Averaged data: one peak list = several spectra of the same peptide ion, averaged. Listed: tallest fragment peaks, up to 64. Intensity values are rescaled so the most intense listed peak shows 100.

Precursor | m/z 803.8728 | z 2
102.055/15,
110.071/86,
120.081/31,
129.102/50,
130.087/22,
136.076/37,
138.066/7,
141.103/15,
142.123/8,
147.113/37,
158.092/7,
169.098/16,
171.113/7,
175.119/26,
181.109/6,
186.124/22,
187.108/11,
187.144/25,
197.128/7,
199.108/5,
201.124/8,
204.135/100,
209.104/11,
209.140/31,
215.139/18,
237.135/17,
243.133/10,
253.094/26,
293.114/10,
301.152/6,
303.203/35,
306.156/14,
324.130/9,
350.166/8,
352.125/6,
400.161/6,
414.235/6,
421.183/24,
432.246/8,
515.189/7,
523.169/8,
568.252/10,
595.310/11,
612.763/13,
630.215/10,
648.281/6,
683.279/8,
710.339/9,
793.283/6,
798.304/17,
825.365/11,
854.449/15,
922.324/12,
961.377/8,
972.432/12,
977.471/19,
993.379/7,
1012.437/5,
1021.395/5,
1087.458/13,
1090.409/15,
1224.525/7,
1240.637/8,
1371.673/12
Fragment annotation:
y1 +K: 147.113
y2 +G: 204.135
y3 +V: 303.203
y4 +E: 432.246
y5 +Y: 595.310
y6 +D: 710.339
y7 +N(deam): 825.365
y8 +F: 972.432
y9 +D: 1087.458
y10 +H: 1224.525
y10++: 612.763
y11++ +A: 648.281
b2 +IT: 215.139
b9: 1012.437
y1-H2O: 129.102
y1-NH3: 130.087
y2-H2O: 186.124
y2-NH3: 187.108
y4-H2O: 414.235
b2-H2O: 197.128
a2: 187.144
int. PA-CO: 141.103
int. PA: 169.098
int. TP-CO: 171.113
int. AH-CO: 181.109
int. TP: 199.108
int. AH: 209.104
int. HD: 253.094
int. YE: 293.114
int. PAH: 306.156
int. AHD: 324.130
int. HDF: 400.161
int. PAHD: 421.183
int. HDFN(deam): 515.189
int. N(deam)DYE: 523.169
int. PAHDF: 568.252
int. PAHDFN(deam): 683.279
imm E: 102.055
imm H: 110.071
imm F: 120.081
imm Y: 136.076
Proposed peptide: ITPAHDFN(deam)DYEVGK (prob. 99%)
Chemical formula: C72H103N17O25 | Share of listed intensity explained: 75% | Cleavages seen: 12 of 13 | Protein: Valine--tRNA ligase (valS, P07118) | Protein positions: 278-291 | Species: Escherichia coli

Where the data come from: Source organism: Escherichia coli. The spectra were recorded with HCD fragmentation.